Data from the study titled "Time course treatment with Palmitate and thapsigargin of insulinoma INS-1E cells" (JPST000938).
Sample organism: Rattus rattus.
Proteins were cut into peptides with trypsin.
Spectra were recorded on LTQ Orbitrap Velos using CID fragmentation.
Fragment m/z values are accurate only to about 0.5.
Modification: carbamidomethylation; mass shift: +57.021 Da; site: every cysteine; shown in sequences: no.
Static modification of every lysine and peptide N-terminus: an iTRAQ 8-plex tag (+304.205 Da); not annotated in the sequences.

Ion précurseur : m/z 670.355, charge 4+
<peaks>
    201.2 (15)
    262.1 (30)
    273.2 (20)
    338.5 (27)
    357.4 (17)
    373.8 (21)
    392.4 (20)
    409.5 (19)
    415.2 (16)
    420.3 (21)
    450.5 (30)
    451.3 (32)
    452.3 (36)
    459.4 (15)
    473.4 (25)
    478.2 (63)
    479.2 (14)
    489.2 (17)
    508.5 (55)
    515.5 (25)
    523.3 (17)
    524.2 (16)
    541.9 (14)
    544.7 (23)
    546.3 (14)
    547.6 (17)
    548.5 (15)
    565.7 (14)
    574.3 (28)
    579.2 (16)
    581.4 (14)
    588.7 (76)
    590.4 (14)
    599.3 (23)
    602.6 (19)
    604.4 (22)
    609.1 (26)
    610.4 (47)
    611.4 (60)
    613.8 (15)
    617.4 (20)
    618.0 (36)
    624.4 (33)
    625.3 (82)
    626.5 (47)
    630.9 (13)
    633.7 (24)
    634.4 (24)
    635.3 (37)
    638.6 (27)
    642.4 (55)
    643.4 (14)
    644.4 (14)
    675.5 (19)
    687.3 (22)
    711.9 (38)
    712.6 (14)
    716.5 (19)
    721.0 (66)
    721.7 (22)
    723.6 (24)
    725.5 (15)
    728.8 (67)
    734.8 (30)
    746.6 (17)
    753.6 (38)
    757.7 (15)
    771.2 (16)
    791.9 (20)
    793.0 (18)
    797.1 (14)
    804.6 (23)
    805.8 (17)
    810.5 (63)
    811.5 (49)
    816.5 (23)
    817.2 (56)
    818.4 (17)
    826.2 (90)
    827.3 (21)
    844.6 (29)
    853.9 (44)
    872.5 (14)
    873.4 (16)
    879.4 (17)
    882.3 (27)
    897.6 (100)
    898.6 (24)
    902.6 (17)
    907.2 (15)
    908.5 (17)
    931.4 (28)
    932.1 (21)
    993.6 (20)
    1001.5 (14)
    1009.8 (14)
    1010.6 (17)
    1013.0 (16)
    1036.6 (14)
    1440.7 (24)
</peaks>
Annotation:
y2 262.1
b1 392.4
b2-H2O 473.4
y4 478.2
y4 isotope 479.2
b3 604.4
y5 625.3
b4 675.5
b11-H2O++ 721.0
y13++ 734.8
b5 746.6
y6 753.6
y7 810.5
y14++ 816.5
b13-H2O++ 826.2
y8-H2O 879.4
y8 897.6
y8 isotope 898.6
y16++ 931.4
y9 1010.6
Possible sequences:
#1 SVLAAATEYFTPLLSGQFSESR (confident)
Mods: only the fixed ones; Chemical formula: C114[13C]7H188N29[15N]O38; Theoretical neutral mass: 2677.3906 Da; Matched intensity: 29%; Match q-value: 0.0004; From protein: Kelch-like protein 11 (Klhl11, D3ZPJ1); Position in protein: 114-135; Precursor neutral mass: 2677.391 Da